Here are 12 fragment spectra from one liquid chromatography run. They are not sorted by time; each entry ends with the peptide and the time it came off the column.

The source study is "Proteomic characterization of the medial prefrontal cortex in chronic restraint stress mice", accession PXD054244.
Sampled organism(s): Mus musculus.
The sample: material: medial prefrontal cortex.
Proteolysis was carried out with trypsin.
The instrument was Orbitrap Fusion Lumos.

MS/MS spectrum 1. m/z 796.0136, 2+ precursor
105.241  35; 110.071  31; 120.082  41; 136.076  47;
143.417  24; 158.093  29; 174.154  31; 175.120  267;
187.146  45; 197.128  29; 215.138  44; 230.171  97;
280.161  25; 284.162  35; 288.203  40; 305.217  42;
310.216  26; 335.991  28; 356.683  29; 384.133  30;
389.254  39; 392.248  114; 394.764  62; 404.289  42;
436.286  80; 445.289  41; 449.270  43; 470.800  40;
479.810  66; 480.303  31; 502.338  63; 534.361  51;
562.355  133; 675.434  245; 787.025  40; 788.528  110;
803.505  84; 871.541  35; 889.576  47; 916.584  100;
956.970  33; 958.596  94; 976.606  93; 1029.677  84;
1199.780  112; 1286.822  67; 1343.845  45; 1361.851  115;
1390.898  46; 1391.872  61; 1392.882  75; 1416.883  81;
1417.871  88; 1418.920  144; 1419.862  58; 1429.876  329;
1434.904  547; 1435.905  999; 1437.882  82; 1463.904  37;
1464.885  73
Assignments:
158.093: y1-NH3+
175.120: y1+
288.203: y2+
305.217: tag ion
389.254: y3+
392.248: b1+
449.270: b2+
502.338: y4+
534.361: a3+
562.355: b3+
675.434: b4+
788.528: b5+
803.505: y7+
889.576: b6+
916.584: y8+
958.596: b7-H2O+
976.606: b7+
1029.677: y9+
1199.780: y11+
Call: [TMTpro]-SGLLLTSILTIR (prob. 0.99)
Elution time: 58.8 minutes

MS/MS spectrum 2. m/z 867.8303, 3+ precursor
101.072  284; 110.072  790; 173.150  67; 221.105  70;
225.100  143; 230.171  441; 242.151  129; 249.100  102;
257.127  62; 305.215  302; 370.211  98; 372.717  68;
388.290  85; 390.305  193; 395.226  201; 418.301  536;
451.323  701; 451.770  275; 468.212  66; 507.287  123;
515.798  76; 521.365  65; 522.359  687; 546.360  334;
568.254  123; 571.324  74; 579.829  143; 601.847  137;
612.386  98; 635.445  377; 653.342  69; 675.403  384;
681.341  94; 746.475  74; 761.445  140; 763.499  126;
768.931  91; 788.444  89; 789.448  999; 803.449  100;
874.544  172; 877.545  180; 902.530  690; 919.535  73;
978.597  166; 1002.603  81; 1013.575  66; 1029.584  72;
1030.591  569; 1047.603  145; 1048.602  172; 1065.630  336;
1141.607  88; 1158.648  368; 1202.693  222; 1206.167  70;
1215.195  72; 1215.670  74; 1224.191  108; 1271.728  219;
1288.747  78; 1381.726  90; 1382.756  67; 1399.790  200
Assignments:
101.072: Imm-Q
110.072: Imm-H
225.100: int(HS)
242.151: int(LQ)
257.127: int(QQ)
305.215: tag ion
370.211: int(LQQ)
390.305: a1+
418.301: b1+
451.323: y1+
522.359: y2+
546.360: b2+
601.847: y8++
635.445: y3+
675.403: b3+
746.475: y4-NH3+
763.499: y4+
768.931: b10++
789.448: b4+
803.449: b11-H2O++
877.545: y5+
902.530: b5+
978.597: y6+
1030.591: b6+
1048.602: y7-NH3+
1065.630: y7+
1158.648: b7+
1202.693: y8+
1271.728: b8+
1382.756: b9-NH3+
1399.790: b9+
Call: [TMTpro]-LQENLQQLQHSTNQLAK[TMTpro] (prob. 0.99)
Elution time: 40.5 minutes

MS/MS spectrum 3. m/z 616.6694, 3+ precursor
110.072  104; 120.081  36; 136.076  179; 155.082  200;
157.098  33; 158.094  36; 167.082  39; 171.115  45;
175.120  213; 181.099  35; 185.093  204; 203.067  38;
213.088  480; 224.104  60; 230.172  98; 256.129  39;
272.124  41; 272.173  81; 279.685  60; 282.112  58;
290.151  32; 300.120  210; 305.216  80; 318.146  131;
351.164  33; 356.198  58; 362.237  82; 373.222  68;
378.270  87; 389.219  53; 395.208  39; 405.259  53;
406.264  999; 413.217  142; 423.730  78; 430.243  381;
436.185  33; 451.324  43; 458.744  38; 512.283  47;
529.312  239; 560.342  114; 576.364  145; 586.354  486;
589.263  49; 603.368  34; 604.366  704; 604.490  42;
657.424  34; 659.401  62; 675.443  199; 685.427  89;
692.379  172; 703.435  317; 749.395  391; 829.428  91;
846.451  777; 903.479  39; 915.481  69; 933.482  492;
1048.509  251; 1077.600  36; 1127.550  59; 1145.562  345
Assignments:
136.076: Imm-Y
155.082: int(PG)
157.098: int(VG)
158.094: y1-NH3+
167.082: int(SP-H2O)
175.120: y1+
185.093: int(SP)
203.067: int(DS)
213.088: int(PD)
256.129: int(GPT)
282.112: int(PDS-H2O)
300.120: int(PDS)
305.216: tag ion
318.146: int(PGY)
356.198: y3-NH3+
373.222: y3+
378.270: a1+
406.264: b1+
413.217: y4-NH3+
423.730: y8++
430.243: y4+
512.283: y5-NH3+
529.312: y5+
586.354: b3-H2O+
604.366: b3+
675.443: a4+
685.427: b4-H2O+
692.379: y6+
703.435: b4+
749.395: y7+
829.428: y8-NH3+
846.451: y8+
915.481: y9-H2O+
933.482: y9+
1048.509: y10+
1127.550: y11-H2O+
1145.562: y11+
Call: [TMTpro]-TPTVPDSPGYVGPTR (prob. 0.99)
Elution time: 31.1 minutes

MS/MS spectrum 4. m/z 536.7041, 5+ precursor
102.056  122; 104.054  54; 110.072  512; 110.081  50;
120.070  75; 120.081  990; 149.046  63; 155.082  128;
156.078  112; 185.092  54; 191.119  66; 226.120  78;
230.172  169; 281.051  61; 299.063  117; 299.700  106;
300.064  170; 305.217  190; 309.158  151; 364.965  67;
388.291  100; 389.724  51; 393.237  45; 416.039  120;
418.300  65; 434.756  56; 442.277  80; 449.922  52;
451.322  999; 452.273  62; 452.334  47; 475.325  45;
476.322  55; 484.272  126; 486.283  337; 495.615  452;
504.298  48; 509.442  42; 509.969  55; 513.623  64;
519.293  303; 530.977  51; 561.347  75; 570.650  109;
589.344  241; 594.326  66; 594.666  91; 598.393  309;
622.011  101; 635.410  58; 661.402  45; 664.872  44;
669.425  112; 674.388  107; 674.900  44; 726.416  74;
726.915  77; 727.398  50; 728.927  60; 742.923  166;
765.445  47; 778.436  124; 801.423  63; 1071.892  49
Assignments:
102.056: Imm-E
110.072: Imm-H
120.081: Imm-F
155.082: int(PG)
226.120: int(APG)
299.700: y2++
305.217: tag ion
449.922: b6+++
451.322: y1+
495.615: b7+++
519.293: b8+++
561.347: a2+
570.650: b10+++
589.344: b2+
594.326: b11+++
594.666: b11+++ isotope
598.393: y2+
669.425: y3+
674.388: b6++
742.923: b7++
778.436: b8++
801.423: b4+
Call: [TMTpro]-FHPDK[TMTpro]NHAPGATEAFK[TMTpro] (prob. 0.99)
Elution time: 27.4 minutes

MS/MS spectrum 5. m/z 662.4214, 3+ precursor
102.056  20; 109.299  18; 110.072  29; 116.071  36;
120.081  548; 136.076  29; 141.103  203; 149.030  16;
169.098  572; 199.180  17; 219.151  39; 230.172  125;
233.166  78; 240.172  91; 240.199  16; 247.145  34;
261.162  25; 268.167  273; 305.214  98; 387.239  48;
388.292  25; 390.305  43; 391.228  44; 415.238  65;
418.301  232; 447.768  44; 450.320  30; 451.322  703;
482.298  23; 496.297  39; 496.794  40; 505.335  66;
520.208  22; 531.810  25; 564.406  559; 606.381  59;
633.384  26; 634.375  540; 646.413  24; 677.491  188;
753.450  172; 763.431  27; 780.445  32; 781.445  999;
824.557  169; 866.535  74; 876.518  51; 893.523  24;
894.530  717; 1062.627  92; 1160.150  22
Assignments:
102.056: Imm-E
120.081: Imm-F
141.103: int(PA-CO)
169.098: int(PA)
219.151: int(VF-CO)
233.166: int(FI-CO)
247.145: int(VF)
261.162: int(FI)
268.167: int(PAV)
305.214: tag ion
390.305: a1+
415.238: int(PAVF)
418.301: b1+
451.322: y1+
505.335: b2+
564.406: y2+
606.381: a3+
634.375: b3+
677.491: y3+
753.450: a4+
763.431: b4-H2O+
781.445: b4+
824.557: y4+
866.535: a5+
876.518: b5-H2O+
894.530: b5+
1062.627: b7+
Call: [TMTpro]-LSEFIPAVFLLK[TMTpro] (prob. 0.99)
Elution time: 60.7 minutes

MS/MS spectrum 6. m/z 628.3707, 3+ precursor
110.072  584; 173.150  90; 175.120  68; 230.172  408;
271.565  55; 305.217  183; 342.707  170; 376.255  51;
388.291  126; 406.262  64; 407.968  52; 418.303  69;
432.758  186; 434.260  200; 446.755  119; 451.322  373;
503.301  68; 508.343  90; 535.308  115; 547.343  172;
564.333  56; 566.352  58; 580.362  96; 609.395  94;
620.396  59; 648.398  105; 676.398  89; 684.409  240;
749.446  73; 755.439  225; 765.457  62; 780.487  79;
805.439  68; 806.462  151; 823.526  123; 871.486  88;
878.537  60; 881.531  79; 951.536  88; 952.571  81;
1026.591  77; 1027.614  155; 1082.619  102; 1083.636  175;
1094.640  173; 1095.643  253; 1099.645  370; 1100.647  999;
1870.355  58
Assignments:
110.072: Imm-H
305.217: tag ion
342.707: b3++
406.262: a1+
434.260: b1+
446.755: b5++
451.322: y1+
503.301: b6++
547.343: b2+
566.352: y2+
676.398: y3-H2O+
684.409: b3+
755.439: b4+
765.457: y4+
878.537: y5+
1100.647: b7-H2O+
Call: [TMTpro]-ELHAHLLAQDK[TMTpro] (prob. 0.90)
Elution time: 26.8 minutes

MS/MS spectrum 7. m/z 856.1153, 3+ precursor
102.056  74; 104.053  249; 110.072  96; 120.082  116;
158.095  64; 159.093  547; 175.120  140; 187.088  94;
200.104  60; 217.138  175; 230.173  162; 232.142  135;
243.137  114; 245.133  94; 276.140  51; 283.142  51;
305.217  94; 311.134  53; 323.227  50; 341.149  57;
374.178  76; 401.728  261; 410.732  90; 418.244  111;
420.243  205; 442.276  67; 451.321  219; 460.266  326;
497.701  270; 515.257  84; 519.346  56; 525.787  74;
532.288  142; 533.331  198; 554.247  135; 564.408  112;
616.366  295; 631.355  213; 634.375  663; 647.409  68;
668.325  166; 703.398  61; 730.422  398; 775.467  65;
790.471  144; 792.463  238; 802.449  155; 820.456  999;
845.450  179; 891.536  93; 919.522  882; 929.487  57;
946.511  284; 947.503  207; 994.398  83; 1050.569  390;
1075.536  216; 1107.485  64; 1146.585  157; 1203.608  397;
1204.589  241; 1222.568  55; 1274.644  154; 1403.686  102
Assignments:
102.056: Imm-E
104.053: Imm-M
158.095: y1-NH3+
159.093: Imm-W
175.120: y1+
200.104: int(AGA)
217.138: int(ML-CO)
232.142: y2+
243.137: int(LE)
245.133: int(ML)
305.217: tag ion
374.178: int(MLE)
418.244: y4+
420.243: b1+
515.257: y5-NH3+
532.288: y5+
533.331: b2+
616.366: b3-H2O+
631.355: y6+
634.375: b3+
730.422: y7+
792.463: a4+
802.449: b4-H2O+
820.456: b4+
845.450: y8+
891.536: a5+
919.522: b5+
929.487: y9-NH3+
946.511: y9+
1050.569: b6+
1075.536: y10+
1146.585: y11+
1203.608: y12+
1274.644: y13+
1403.686: y14+
Call: [TMTpro]-DITWVMLEAGAETDVVNSVGR (prob. 0.99)
Elution time: 58.6 minutes

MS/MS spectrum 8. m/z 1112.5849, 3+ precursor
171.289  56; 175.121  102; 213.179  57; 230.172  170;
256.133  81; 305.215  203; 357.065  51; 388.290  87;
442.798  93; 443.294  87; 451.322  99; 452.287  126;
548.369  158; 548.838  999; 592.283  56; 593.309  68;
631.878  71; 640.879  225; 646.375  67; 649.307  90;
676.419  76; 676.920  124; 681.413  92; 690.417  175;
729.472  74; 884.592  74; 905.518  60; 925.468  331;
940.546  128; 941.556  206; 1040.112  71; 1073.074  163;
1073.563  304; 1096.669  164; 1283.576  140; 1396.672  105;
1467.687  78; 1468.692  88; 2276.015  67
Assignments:
175.121: y1+
305.215: tag ion
442.798: b2++
452.287: b1+
548.838: b4++
592.283: y5+
631.878: b6-H2O++
640.879: b6++
649.307: y6+
681.413: b7-H2O++
690.417: b7++
884.592: b2+
925.468: y8+
1096.669: b4+
1283.576: y11+
1396.672: y12+
1467.687: y13+
1468.692: y13+ isotope
Call: [TMTpro]-FK[TMTpro]PDPSVPSAFSALNEDYIGSGWSR (prob. 0.99)
Elution time: 52.2 minutes

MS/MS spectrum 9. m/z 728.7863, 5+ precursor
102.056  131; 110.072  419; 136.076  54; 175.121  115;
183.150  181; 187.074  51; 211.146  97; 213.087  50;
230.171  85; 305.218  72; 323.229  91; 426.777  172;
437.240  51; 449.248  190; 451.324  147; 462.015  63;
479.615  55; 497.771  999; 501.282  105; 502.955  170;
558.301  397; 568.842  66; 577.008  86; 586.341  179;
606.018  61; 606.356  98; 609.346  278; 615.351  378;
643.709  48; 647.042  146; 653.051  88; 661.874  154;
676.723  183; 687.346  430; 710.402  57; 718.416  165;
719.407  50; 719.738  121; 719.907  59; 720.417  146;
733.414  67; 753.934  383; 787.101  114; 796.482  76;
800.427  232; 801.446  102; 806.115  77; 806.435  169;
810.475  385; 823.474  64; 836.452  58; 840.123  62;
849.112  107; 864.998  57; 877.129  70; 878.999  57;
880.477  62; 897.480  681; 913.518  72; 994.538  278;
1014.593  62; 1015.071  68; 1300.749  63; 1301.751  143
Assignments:
102.056: Imm-E
110.072: Imm-H
175.121: y1+
183.150: int(PI-CO)
187.074: int(GE)
211.146: int(PI)
426.777: b2++
437.240: int(PPIE)
449.248: y9++
497.771: y10++
501.282: y5+
502.955: b8+++
558.301: y6+
568.842: b4++
586.341: b10+++
615.351: b11+++
653.051: b12+++
661.874: b6++
676.723: b13+++
687.346: y7+
718.416: b7++
719.738: b14+++
753.934: b8++
787.101: b16+++
800.427: y8+
810.475: b9++
849.112: b18+++
878.999: b10++
897.480: y9+
913.518: b11-H2O++
994.538: y10+
1014.593: b13++
Call: [TMTpro]-K[TMTpro]DFHGELALHSLAESDGETPPIEGPGATR (prob. 0.99)
Elution time: 36.6 minutes

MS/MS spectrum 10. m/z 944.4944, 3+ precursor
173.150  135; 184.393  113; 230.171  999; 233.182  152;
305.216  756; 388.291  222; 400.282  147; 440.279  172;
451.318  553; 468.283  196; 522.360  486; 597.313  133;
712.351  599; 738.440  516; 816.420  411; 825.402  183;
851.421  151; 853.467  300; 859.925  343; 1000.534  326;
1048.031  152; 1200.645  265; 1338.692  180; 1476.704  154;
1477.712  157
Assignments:
305.216: tag ion
440.279: a1+
451.318: y1+
468.283: b1+
522.360: y2+
597.313: b2+
712.351: b3+
738.440: y4+
816.420: b9++
851.421: b10-NH3++
853.467: y5+
859.925: b10++
1000.534: y6+
1200.645: y8+
Call: [TMTpro]-YEDNK[TMTpro]GSNDSIFDSEAK[TMTpro] (prob. 0.99)
Elution time: 34.7 minutes

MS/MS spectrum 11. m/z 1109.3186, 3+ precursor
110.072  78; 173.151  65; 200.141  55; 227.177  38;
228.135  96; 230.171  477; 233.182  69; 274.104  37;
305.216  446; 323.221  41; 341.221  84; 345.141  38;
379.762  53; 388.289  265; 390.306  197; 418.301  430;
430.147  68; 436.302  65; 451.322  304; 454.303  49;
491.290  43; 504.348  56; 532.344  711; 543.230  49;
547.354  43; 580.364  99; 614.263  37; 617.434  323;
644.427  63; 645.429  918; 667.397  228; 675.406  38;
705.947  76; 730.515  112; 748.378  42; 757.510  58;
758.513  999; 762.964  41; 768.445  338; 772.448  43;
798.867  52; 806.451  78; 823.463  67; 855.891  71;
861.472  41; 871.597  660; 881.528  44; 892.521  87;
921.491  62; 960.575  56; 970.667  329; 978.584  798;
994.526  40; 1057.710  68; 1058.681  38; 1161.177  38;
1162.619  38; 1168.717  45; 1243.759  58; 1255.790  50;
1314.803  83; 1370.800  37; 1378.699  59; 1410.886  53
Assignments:
200.141: int(NI-CO)
227.177: int(II)
228.135: int(NI)
274.104: int(SEG)
305.216: tag ion
341.221: int(NII)
345.141: int(SEGA)
390.306: a1+
418.301: b1+
451.322: y1+
454.303: int(NIII)
504.348: a2+
532.344: b2+
547.354: int(NK[TMTpro])
580.364: y2+
617.434: a3+
645.429: b3+
667.397: y3+
705.947: y7++
730.515: a4+
758.513: b4+
762.964: y8++
768.445: y4+
806.451: int(MQNK[TMTpro])
871.597: b5+
881.528: y5+
892.521: y10++
960.575: y6-H2O+
970.667: b6+
978.584: y6+
1243.759: b9+
1314.803: b10+
1410.886: y7+
Call: [TMTpro]-LNIIIVSEGAIDMQNK[TMTpro]PITSEK[TMTpro] (prob. 0.99)
Elution time: 52.5 minutes

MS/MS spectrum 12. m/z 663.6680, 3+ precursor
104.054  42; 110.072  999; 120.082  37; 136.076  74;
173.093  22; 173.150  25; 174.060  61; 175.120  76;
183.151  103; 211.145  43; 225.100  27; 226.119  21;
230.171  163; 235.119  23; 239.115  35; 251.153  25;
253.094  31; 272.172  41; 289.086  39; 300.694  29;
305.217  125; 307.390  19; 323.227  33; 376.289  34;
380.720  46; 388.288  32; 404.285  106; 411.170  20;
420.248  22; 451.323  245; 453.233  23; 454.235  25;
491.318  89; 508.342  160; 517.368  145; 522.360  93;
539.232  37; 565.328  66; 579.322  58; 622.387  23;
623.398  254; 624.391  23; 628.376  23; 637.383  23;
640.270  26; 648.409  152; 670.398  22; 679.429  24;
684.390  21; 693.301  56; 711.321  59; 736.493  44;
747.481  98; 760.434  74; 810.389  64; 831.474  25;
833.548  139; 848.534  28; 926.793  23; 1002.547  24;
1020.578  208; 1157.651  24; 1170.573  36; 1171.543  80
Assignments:
104.054: Imm-M
110.072: Imm-H
136.076: Imm-Y
173.093: int(TA)
174.060: b1+
225.100: int(HD-CO)
239.115: int(HT)
251.153: int(LH)
253.094: int(HD)
289.086: b2+
305.217: tag ion
380.720: y4++
451.323: y1+
491.318: y2-NH3+
508.342: y2+
539.232: b4+
693.301: b6-H2O+
711.321: b6+
760.434: y4+
810.389: b7+
831.474: y5+
Call: [Acetyl]-MDLHTAVYNAAHDGK[TMTpro] (prob. 0.99)
Probably mixed in: [TMTpro]-VIMVTGDHPITAK[TMTpro]/3 at m/z 664.06, with b2+ 517.368, y2+ 522.360, b3+ 648.409, y4+ 736.493, b4+ 747.481, y5+ 833.548, b5+ 848.534, b7+ 1020.578
Elution time: 36.6 minutes